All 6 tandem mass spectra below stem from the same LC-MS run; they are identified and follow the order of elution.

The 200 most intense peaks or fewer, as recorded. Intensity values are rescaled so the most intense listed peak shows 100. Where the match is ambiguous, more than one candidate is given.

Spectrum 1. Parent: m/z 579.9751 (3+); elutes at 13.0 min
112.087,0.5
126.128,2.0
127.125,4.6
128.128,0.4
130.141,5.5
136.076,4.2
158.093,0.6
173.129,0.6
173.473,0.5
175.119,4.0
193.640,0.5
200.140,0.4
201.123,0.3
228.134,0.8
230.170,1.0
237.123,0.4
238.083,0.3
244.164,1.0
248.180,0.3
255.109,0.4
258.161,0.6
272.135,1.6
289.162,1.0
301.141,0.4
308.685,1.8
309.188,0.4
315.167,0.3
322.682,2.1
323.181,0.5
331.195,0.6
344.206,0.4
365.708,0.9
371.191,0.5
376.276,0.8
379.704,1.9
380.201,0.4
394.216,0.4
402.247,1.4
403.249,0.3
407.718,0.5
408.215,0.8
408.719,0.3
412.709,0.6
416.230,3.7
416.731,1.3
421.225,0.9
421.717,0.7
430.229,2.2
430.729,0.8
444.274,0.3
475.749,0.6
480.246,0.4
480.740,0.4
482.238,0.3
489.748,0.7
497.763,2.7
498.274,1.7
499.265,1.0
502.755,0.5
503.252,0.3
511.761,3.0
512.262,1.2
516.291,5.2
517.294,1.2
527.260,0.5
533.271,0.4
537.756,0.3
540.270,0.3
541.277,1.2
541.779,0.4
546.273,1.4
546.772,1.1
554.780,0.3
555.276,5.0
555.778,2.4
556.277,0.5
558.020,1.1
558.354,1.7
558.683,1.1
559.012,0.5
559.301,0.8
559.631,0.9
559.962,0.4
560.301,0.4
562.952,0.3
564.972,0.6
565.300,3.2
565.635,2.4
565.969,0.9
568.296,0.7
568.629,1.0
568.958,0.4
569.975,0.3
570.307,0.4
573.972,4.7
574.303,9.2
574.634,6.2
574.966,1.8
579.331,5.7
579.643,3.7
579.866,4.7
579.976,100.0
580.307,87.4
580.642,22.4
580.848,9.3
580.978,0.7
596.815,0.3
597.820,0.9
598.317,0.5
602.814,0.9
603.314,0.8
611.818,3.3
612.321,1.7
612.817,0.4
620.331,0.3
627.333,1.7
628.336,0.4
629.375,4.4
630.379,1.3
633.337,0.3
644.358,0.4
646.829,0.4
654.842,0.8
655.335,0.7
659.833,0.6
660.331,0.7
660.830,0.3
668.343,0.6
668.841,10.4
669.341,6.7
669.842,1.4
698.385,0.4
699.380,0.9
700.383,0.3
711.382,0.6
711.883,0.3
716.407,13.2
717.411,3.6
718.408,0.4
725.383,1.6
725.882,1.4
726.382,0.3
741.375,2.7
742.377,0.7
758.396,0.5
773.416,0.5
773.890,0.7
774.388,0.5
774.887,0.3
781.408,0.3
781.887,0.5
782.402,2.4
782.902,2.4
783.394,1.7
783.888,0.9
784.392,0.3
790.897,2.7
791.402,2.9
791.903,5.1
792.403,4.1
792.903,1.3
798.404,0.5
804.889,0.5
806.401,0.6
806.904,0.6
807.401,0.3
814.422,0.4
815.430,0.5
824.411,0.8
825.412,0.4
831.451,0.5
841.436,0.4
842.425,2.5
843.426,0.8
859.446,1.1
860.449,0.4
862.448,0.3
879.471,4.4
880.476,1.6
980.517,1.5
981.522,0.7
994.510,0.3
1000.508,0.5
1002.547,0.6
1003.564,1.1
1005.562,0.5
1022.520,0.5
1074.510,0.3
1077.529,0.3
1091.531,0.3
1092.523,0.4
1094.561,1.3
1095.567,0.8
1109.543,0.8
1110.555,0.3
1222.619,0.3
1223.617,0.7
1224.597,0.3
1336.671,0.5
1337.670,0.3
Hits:
1. (tmt)-REENTYSLNINR - very strong, 99%
Interpreted peaks: y1 175.119 | y2 289.162 | y3 402.247 | y4 516.291 | y5 629.375 | y6 716.407 | y7 879.471 | y8 980.517 | y9 1094.561 | b1^2 193.640 | b2^2 258.161 | b3 644.358 | b3^2 322.682 | b4 758.396 | b4^2 379.704 | b5 859.446 | b5^2 430.229 | b6 1022.520 | b6^2 511.761 | b7 1109.543 | b7^2 555.276 | b8 1222.619 | b8^2 611.818 | b9 1336.671 | b9^2 668.841 | b10^2 725.383 | b11^2 782.402 | y1-NH3 158.093 | y2-NH3 272.135 | y4-NH3 499.265 | y6-NH3 699.380 | y7-NH3 862.448 | y9-NH3 1077.529 | b3-NH3 627.333 | b4-NH3 741.375 | b4-NH3^2 371.191 | b5-H2O 841.436 | b5-NH3 842.425 | b5-H2O^2 421.225 | b5-NH3^2 421.717 | b6-H2O^2 502.755 | b7-H2O 1091.531 | b7-NH3 1092.523 | b7-H2O^2 546.273 | b8-H2O^2 602.814 | b9-H2O^2 659.833 | b9-NH3^2 660.331 | b11-NH3^2 773.890 | a5 831.451 | precursor-H2O^3 573.972 | precursor-NH3^3 574.303 | precursor^3 579.976 | internal SL-CO 173.129 | internal LN-CO 200.140 | internal SL 201.123 | internal LN 228.134 | internal SLN 315.167 | immonium R-NH3 112.087 | immonium Y 136.076 | whole tag 230.170 | tag reporter 126.128 | tag reporter 127.125 | tag reporter 128.128 | tag reporter 130.141 | b3^2 M+1 323.181 | y3 M+1 403.249 | b5^2 M+1 430.729 | b6-H2O^2 M+1 503.252 | b6^2 M+1 512.262 | y4 M+1 517.294 | b7-H2O^2 M+1 546.772 | b7^2 M+1 555.778 | b7^2 M+2 556.277 | precursor-NH3^3 M+1 574.634 | precursor-NH3^3 M+2 574.966 | precursor^3 M+1 580.307 | precursor^3 M+2 580.642 | precursor^3 M+3 580.978 | b8-H2O^2 M+1 603.314 | b8^2 M+1 612.321 | b8^2 M+2 612.817 | b3-NH3 M+1 628.336 | y5 M+1 630.379 | b9-NH3^2 M+1 660.830 | b9^2 M+1 669.341 | b9^2 M+2 669.842 | y6-NH3 M+1 700.383 | y6 M+1 717.411 | y6 M+2 718.408 | b10^2 M+1 725.882 | b10^2 M+2 726.382 | b4-NH3 M+1 742.377 | b11-NH3^2 M+1 774.388 | b11-NH3^2 M+2 774.887 | b11^2 M+1 782.902 | b5-NH3 M+1 843.426 | b5 M+1 860.449 | y7 M+1 880.476 | y8 M+1 981.522 | y9 M+1 1095.567 | b7 M+1 1110.555 | b9 M+1 1337.670

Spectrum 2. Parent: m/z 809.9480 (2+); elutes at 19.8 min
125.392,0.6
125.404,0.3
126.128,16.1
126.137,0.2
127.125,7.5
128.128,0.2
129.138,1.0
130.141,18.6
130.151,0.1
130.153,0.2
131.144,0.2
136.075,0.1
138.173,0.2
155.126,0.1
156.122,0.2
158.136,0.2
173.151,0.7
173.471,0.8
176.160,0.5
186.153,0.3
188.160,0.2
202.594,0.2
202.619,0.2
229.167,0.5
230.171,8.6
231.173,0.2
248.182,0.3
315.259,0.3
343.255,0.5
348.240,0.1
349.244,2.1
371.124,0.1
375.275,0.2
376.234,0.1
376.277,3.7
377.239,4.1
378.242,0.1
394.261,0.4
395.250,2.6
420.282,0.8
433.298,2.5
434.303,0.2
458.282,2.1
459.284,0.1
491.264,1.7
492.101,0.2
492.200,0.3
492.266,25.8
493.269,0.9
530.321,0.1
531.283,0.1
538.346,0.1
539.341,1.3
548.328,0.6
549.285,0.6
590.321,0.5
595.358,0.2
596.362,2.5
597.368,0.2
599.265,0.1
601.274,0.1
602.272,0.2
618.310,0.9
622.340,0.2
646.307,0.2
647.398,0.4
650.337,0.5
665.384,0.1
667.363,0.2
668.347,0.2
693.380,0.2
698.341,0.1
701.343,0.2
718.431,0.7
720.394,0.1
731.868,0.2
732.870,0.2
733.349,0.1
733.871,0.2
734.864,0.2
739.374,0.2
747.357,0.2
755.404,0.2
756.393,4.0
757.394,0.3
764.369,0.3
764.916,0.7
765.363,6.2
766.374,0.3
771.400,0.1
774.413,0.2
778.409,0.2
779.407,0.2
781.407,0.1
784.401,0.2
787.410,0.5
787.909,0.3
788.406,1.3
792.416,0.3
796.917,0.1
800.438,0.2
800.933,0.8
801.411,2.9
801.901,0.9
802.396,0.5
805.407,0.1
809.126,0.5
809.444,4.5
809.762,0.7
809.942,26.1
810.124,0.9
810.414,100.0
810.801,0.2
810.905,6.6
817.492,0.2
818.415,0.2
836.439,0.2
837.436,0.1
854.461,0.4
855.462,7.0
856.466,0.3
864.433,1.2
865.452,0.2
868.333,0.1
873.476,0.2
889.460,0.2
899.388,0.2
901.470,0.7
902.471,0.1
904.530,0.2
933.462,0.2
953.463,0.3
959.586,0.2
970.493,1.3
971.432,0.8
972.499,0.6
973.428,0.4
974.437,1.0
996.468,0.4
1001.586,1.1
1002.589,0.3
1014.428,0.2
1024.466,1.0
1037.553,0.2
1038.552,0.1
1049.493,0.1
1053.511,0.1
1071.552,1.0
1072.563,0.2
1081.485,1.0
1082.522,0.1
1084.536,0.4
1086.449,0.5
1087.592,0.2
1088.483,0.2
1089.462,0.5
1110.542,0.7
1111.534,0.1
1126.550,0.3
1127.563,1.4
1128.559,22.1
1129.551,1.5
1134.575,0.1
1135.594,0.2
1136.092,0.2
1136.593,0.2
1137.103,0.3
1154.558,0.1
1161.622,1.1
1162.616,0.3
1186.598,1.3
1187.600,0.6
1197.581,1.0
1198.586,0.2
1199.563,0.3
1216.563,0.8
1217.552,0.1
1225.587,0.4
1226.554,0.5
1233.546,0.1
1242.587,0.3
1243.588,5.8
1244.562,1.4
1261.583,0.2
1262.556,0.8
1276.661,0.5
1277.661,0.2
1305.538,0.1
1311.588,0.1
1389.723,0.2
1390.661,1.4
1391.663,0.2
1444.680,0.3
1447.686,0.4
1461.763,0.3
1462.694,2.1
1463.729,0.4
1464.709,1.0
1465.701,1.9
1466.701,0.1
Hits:
1. (tmt)-LDC(cam)PSVAVDGK(tmt) - strong, 90%
Interpreted peaks: y1 376.277 | y2 433.298 | y3 548.328 | y4 647.398 | y5 718.431 | y6 817.492 | y7 904.530 | y8 1001.586 | y9 1161.622 | y10 1276.661 | b1 343.255 | b2 458.282 | b3 618.310 | b6 901.470 | b7 972.499 | b9 1186.598 | y3-H2O 530.321 | b5-H2O 784.401 | a1 315.259 | a3 590.321 | a6 873.476 | precursor-H2O^2 800.933 | whole tag 230.171 | tag reporter 126.128 | tag reporter 127.125 | tag reporter 128.128 | tag reporter 129.138 | tag reporter 130.141 | tag reporter 131.144 | whole tag M+1 231.173 | y2 M+1 434.303 | b2 M+1 459.284 | b6 M+1 902.471 | y8 M+1 1002.589 | y9 M+1 1162.616 | b9 M+1 1187.600 | y10 M+1 1277.661

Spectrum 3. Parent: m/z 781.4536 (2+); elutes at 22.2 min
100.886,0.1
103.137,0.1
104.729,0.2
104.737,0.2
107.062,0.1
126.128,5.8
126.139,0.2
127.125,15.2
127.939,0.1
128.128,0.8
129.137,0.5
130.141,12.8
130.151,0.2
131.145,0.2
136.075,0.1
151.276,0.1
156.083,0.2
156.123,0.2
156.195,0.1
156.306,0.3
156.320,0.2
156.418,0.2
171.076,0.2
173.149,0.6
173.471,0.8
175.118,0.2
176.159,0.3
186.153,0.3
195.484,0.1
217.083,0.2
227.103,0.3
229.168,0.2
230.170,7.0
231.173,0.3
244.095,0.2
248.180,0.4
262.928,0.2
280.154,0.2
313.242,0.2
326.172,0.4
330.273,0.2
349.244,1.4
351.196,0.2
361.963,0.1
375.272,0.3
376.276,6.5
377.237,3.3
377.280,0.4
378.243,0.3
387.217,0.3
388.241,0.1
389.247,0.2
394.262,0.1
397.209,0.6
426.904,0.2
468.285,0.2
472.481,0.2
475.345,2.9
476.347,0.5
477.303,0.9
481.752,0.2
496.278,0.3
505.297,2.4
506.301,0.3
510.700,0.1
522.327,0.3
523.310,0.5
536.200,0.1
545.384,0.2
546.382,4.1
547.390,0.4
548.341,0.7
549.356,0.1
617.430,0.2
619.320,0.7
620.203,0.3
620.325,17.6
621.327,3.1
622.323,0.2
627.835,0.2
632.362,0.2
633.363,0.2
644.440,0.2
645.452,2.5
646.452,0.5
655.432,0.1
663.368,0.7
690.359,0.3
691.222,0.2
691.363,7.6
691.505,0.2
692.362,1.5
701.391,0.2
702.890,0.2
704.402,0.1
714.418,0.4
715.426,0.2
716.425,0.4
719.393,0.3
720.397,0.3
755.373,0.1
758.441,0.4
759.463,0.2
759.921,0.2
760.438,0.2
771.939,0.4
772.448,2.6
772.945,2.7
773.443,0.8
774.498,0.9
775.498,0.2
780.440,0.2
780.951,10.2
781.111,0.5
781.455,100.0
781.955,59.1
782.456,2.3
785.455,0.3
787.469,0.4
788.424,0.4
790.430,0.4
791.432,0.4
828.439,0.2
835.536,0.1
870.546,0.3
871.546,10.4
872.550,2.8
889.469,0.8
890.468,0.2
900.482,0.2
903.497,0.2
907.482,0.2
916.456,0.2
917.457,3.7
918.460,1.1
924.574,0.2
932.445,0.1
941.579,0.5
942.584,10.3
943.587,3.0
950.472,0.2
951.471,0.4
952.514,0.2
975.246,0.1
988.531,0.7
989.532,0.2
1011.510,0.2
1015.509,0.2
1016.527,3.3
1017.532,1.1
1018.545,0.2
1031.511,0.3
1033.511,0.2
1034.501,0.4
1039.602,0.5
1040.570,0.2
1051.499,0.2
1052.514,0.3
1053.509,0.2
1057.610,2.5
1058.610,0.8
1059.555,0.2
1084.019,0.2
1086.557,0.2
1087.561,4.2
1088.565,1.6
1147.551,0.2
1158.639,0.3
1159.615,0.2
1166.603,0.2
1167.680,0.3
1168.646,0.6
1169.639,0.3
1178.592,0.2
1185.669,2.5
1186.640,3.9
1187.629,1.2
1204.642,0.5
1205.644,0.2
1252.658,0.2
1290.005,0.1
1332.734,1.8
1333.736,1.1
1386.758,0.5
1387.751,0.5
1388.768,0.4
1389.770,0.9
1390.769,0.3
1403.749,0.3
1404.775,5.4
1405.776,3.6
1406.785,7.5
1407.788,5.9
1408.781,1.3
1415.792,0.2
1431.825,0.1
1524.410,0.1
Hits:
1. (tmt)-FQDAPEVAVK(tmt) - very strong, 99%
Interpreted peaks: y1 376.276 | y2 475.345 | y3 546.382 | y4 645.452 | y5 774.498 | y6 871.546 | y7 942.584 | y8 1057.610 | y9 1185.669 | b1 377.237 | b2 505.297 | b3 620.325 | b4 691.363 | b6 917.457 | b7 1016.527 | b8 1087.561 | b9 1186.640 | y7-H2O 924.574 | y8-H2O 1039.602 | y9-NH3 1168.646 | a1 349.244 | a2 477.303 | a4 663.368 | a6 889.469 | a7 988.531 | a9 1158.639 | precursor-H2O^2 772.448 | precursor-NH3^2 772.945 | precursor^2 781.455 | internal PE 227.103 | internal QD 244.095 | internal PEV 326.172 | internal APEV 397.209 | internal PEVAV 496.278 | whole tag 230.170 | tag reporter 126.128 | tag reporter 127.125 | tag reporter 128.128 | tag reporter 129.137 | tag reporter 130.141 | tag reporter 131.145 | whole tag M+1 231.173 | y1 M+1 377.280 | b1 M+1 378.243 | y2 M+1 476.347 | b2 M+1 506.301 | y3 M+1 547.390 | b3 M+1 621.327 | y4 M+1 646.452 | b4 M+1 692.362 | precursor-NH3^2 M+1 773.443 | y5 M+1 775.498 | precursor^2 M+1 781.955 | precursor^2 M+2 782.456 | y6 M+1 872.550 | a6 M+1 890.468 | b6 M+1 918.460 | y7 M+1 943.587 | a7 M+1 989.532 | b7 M+1 1017.532 | y8 M+1 1058.610 | b8 M+1 1088.565

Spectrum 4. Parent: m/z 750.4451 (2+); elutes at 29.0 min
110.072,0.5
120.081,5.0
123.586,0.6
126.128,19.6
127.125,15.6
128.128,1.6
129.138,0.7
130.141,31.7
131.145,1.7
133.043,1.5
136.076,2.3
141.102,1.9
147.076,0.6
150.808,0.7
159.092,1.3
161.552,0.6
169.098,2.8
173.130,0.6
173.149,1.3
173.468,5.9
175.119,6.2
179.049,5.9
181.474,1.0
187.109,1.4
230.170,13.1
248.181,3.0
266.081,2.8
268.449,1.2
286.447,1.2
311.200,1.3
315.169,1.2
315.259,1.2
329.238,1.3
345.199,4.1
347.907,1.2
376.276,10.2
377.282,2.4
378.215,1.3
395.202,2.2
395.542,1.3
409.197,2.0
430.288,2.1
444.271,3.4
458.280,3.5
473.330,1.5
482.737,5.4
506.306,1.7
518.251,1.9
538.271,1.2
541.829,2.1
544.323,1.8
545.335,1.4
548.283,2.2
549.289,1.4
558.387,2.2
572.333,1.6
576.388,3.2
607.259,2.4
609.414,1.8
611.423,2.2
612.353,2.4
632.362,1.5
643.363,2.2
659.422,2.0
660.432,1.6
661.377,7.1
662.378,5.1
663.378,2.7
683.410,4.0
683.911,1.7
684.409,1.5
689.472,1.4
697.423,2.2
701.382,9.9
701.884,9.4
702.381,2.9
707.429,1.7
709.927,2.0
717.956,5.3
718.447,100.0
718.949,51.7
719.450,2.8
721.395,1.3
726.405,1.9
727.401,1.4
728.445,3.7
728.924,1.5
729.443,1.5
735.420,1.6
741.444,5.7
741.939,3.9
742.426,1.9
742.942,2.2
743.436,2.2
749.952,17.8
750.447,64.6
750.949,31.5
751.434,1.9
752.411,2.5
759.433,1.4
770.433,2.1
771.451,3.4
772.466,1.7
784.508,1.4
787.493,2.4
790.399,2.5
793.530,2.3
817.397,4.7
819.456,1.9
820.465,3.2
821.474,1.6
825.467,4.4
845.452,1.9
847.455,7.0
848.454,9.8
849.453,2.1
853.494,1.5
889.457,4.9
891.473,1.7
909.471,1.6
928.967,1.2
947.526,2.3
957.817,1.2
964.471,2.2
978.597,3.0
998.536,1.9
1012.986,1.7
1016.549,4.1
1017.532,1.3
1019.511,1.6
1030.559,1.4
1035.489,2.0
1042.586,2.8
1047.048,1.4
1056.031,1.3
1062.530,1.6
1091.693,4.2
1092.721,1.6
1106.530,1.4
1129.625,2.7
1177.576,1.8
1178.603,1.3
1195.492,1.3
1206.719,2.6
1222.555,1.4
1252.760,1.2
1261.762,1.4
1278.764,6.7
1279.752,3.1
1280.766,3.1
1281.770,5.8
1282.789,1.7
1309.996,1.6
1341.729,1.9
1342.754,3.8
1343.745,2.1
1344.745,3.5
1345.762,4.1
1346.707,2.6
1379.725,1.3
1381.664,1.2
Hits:
1. (tmt)-DINAM(ox)VPLIIR - strong, 90%
Interpreted peaks: y1 175.119 | y5 611.423 | b1 345.199 | b2 458.280 | b3 572.333 | b4 643.363 | b5 790.399 | b6 889.457 | y7-CH4SO 793.530 | y10-CH4SO 1091.693 | b5-CH4SO 726.405 | b6-CH4SO 825.467 | a2 430.288 | a3 544.323 | precursor-CH4SO^2 718.447 | precursor-H2O^2 741.444 | precursor^2 750.447 | whole tag 230.170 | tag reporter 126.128 | tag reporter 127.125 | tag reporter 128.128 | tag reporter 129.138 | tag reporter 130.141 | tag reporter 131.145 | precursor-CH4SO^2 M+1 718.949 | precursor-CH4SO^2 M+2 719.450 | precursor-H2O^2 M+1 741.939 | precursor^2 M+1 750.949

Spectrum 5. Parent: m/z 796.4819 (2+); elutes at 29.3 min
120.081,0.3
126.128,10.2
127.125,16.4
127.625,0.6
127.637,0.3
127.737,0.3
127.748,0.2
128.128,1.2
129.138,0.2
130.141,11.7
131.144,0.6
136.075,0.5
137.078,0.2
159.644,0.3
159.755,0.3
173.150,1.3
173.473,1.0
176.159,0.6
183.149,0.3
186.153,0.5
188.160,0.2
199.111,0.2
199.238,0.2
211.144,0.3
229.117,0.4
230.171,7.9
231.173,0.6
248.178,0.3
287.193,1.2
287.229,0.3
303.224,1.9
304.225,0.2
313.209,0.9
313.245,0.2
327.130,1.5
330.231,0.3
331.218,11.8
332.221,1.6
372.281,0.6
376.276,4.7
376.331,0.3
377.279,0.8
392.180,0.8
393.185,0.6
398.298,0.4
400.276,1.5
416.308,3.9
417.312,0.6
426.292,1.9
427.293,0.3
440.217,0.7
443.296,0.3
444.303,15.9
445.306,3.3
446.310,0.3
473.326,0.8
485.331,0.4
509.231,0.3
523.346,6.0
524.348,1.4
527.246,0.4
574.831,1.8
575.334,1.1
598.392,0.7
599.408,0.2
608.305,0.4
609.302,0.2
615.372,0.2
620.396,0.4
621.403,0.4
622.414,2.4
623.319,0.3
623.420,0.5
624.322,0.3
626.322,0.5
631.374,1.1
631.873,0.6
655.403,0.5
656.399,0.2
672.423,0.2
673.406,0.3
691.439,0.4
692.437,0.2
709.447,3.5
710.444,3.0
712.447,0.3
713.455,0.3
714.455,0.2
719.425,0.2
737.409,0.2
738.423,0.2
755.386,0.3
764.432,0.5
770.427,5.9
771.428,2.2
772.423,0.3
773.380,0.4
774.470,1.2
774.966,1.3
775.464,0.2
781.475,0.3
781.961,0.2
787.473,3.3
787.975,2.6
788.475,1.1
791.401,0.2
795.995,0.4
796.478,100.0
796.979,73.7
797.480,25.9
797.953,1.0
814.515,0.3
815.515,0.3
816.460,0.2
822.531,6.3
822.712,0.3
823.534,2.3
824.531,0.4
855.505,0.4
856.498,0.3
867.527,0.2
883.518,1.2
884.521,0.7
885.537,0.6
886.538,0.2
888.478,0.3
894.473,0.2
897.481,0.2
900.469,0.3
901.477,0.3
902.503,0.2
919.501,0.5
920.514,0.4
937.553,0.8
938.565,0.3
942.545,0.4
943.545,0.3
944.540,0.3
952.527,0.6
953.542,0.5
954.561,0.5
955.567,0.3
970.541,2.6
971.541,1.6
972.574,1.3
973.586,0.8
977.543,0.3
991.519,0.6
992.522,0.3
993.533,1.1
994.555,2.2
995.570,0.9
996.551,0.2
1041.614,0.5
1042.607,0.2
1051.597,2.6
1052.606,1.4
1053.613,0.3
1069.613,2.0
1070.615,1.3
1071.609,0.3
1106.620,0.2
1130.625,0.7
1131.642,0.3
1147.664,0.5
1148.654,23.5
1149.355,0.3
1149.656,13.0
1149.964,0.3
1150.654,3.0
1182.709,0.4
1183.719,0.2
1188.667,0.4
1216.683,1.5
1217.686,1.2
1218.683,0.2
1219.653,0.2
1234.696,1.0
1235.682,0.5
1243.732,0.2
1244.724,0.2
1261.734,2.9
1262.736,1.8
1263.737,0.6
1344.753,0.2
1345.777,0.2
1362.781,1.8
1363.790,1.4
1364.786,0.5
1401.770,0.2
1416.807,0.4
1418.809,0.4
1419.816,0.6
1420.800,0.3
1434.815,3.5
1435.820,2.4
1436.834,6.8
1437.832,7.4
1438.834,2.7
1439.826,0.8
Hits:
1. (tmt)-TLPGGDLSVFK(tmt) - strong, 90%
Interpreted peaks: y1 376.276 | y2 523.346 | y3 622.414 | y4 709.447 | y5 822.531 | y6 937.553 | y8 1051.597 | y9 1148.654 | y9^2 574.831 | y10 1261.734 | y10^2 631.374 | b1 331.218 | b2 444.303 | b5 655.403 | b6 770.427 | b7 883.518 | b8 970.541 | b9 1069.613 | b10 1216.683 | y4-H2O 691.439 | y10-H2O 1243.732 | b2-H2O 426.292 | b8-H2O 952.527 | a1 303.224 | a2 416.308 | a8 942.545 | a9 1041.614 | precursor-H2O^2 787.473 | precursor^2 796.478 | internal LP-CO 183.149 | internal LP 211.144 | internal DL 229.117 | internal PGGD 327.130 | internal PGGDL 440.217 | internal PGGDLS 527.246 | immonium F 120.081 | whole tag 230.171 | tag reporter 126.128 | tag reporter 127.125 | tag reporter 128.128 | tag reporter 129.138 | tag reporter 130.141 | tag reporter 131.144 | whole tag M+1 231.173 | a1 M+1 304.225 | b1 M+1 332.221 | y1 M+1 377.279 | a2 M+1 417.312 | b2-H2O M+1 427.293 | b2 M+1 445.306 | b2 M+2 446.310 | y2 M+1 524.348 | y9^2 M+1 575.334 | y3 M+1 623.420 | y10^2 M+1 631.873 | y4-H2O M+1 692.437 | y4 M+1 710.444 | b6 M+1 771.428 | precursor-H2O^2 M+1 787.975 | precursor-H2O^2 M+2 788.475 | precursor^2 M+1 796.979 | precursor^2 M+2 797.480 | y5 M+1 823.534 | y5 M+2 824.531 | b7 M+1 884.521 | a8 M+1 943.545 | b8 M+1 971.541 | y8 M+1 1052.606 | y8 M+2 1053.613 | b9 M+1 1070.615 | b9 M+2 1071.609 | y9 M+1 1149.656 | y9 M+2 1150.654 | b10 M+1 1217.686 | b10 M+2 1218.683 | y10 M+1 1262.736 | y10 M+2 1263.737

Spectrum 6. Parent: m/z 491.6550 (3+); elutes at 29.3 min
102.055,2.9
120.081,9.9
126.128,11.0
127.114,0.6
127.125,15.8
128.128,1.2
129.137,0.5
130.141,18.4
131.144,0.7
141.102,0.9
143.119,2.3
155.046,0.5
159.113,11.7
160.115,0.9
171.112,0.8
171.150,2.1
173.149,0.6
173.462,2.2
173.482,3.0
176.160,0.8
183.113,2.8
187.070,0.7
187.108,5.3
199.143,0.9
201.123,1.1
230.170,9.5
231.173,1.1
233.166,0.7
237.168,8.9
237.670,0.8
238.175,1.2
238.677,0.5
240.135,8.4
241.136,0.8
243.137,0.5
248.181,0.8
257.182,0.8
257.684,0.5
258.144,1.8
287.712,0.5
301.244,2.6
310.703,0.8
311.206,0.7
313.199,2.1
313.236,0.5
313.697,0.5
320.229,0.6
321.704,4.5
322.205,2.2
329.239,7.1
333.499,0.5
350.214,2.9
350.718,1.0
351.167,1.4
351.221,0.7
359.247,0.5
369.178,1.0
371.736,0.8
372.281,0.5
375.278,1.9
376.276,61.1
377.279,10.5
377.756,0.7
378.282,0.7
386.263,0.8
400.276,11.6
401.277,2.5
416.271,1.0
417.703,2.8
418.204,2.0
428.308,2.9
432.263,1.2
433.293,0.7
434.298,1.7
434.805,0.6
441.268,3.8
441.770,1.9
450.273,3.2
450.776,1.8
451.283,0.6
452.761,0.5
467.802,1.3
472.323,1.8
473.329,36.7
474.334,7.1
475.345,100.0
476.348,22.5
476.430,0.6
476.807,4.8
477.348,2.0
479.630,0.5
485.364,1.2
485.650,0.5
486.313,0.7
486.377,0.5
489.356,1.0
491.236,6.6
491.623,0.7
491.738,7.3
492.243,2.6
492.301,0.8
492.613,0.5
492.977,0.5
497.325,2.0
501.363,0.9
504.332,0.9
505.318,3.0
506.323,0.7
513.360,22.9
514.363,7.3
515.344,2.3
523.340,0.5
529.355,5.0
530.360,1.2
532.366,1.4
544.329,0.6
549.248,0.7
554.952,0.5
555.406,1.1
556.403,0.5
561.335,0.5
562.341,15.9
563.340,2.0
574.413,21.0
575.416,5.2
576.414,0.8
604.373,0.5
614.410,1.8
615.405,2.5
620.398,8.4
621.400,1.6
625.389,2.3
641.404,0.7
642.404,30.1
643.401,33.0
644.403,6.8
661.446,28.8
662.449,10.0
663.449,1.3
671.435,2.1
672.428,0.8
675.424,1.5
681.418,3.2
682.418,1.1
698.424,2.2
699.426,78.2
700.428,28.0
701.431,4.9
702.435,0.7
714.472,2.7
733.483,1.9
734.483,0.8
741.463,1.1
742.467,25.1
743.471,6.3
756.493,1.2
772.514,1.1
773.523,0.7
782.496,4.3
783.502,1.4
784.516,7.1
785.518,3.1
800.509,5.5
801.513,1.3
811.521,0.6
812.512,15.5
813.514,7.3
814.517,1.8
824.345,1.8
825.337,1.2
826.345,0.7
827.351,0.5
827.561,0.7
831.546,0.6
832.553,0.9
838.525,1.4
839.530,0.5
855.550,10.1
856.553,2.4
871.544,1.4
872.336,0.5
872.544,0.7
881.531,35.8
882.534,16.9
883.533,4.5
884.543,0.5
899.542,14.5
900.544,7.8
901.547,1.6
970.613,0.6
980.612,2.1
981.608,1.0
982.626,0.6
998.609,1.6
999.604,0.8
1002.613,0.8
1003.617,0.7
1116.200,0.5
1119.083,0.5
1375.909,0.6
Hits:
1. (tmt)-VALEGLSVVK(tmt) - very strong, 99%
Interpreted peaks: y1 376.276 | y2 475.345 | y2^2 238.175 | y3 574.413 | y3^2 287.712 | y4 661.446 | y6 831.546 | b1 329.239 | b2 400.276 | b3 513.360 | b4 642.404 | b5 699.426 | b6 812.512 | b7 899.542 | b8 998.609 | y1-NH3 359.247 | y3-H2O 556.403 | b5-H2O 681.418 | b7-H2O 881.531 | a1 301.244 | a2 372.281 | a3 485.364 | a4 614.410 | a5 671.435 | a6 784.516 | a7 871.544 | a8 970.613 | precursor-H2O^3 485.650 | internal GL-CO 143.119 | internal SV-CO 159.113 | internal GL 171.112 | internal VV-CO 171.150 | internal LS-H2O 183.113 | internal EG 187.070 | internal SV 187.108 | internal VV 199.143 | internal LS 201.123 | internal GLS-H2O 240.135 | internal GLS 258.144 | immonium E 102.055 | whole tag 230.170 | tag reporter 126.128 | tag reporter 127.125 | tag reporter 128.128 | tag reporter 129.137 | tag reporter 130.141 | tag reporter 131.144 | internal SV-CO M+1 160.115 | whole tag M+1 231.173 | y2^2 M+1 238.677 | internal GLS-H2O M+1 241.136 | y1 M+1 377.279 | y1 M+2 378.282 | b2 M+1 401.277 | y2 M+1 476.348 | y2 M+2 477.348 | b3 M+1 514.363 | y3 M+1 575.416 | y3 M+2 576.414 | y4 M+1 662.449 | y4 M+2 663.449 | b5-H2O M+1 682.418 | b5 M+1 700.428 | b5 M+2 701.431 | b5 M+3 702.435 | a6 M+1 785.518 | b6 M+1 813.514 | b6 M+2 814.517 | a7 M+1 872.544 | b7-H2O M+1 882.534 | b7-H2O M+2 883.533 | b7-H2O M+3 884.543 | b7 M+1 900.544 | b7 M+2 901.547 | b8 M+1 999.604

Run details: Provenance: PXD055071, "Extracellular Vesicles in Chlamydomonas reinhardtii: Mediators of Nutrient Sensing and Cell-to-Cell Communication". Sample: Chlamydomonas reinhardtii. The study examines extracellular vesicles released by the green microalga Chlamydomonas reinhardtii at different growth stages and under nitrogen depletion. EV proteomes were compared across logarithmic growth, nitrogen depletion and plateau (stationary) stage cultures, each in triplicate. Experimental condition: material: extracellular vesicles from culture medium. The protease here was trypsin. Acquired on Orbitrap Fusion with HCD.